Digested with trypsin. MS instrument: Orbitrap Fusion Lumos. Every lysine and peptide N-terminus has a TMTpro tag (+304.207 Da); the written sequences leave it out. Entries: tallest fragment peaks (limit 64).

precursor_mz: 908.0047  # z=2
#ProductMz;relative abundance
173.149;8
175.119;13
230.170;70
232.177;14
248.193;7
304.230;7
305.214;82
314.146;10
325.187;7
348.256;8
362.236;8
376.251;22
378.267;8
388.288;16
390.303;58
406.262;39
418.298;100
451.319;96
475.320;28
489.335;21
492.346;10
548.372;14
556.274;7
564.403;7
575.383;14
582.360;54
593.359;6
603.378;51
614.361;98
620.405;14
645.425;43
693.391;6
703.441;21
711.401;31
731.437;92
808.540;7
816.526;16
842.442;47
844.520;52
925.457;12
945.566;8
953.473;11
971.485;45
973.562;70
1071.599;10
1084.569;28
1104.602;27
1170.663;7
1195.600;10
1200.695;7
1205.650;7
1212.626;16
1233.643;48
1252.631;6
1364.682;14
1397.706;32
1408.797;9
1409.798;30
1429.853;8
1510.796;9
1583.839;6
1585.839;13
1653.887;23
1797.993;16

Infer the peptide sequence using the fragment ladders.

The precursor, m/z 908.0047 with charge state 2+, has neutral mass 1813.995 Da.

y series, reading in from the C-terminus, initial value water plus a proton (19.018):
y1 451.319: +432.301 = K(+304.21)
y2 582.360: +131.041 = M
y3 711.401: +129.041 = E
y4 842.442: +131.041 = M
y5 971.485: +129.043 = E
y6 1084.569: +113.084 = L/I
y7 1212.626: +128.057 = Q
y9 1397.706: +185.080 = possibly A + N, or G + Q
The whole peptide (MH+) lies 417.30 above the last y ion, matching L/I with the terminal +304.21

b series | from N-terminus | start H+ (1.007):
b1 418.298: +417.291 = L/I with the terminal +304.21
b2 475.320: +57.022 = G
b3 603.378: +128.058 = Q
b4 731.437: +128.059 = Q
b5 844.520: +113.083 = L/I
b6 973.562: +129.042 = E
b7 1104.602: +131.040 = M
b8 1233.643: +129.041 = E
b9 1364.682: +131.039 = M
Delta (MH+ - H2O - last b): 432.31 = K(+304.21)

The assignment is IGQQIEMEMK, and calculation gives its mass as 1813.993 Da. The ladders do not distinguish L from I.

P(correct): 99%
Marked peaks: 305.214 = whole tag | 314.146 = internal-GQQ | 390.303 = a1 | 418.298 = b1 | 451.319 = y1 | 475.320 = b2 | 575.383 = a3 | 582.360 = y2 | 603.378 = b3 | 693.391 = y3-H2O | 703.441 = a4 | 711.401 = y3 | 731.437 = b4 | 816.526 = a5 | 842.442 = y4 | 844.520 = b5 | 945.566 = a6 | 953.473 = y5-H2O | 971.485 = y5 | 973.562 = b6 | 1084.569 = y6 | 1104.602 = b7 | 1195.600 = y7-NH3 | 1205.650 = a8 | 1212.626 = y7 | 1233.643 = b8 | 1364.682 = b9 | 1397.706 = y9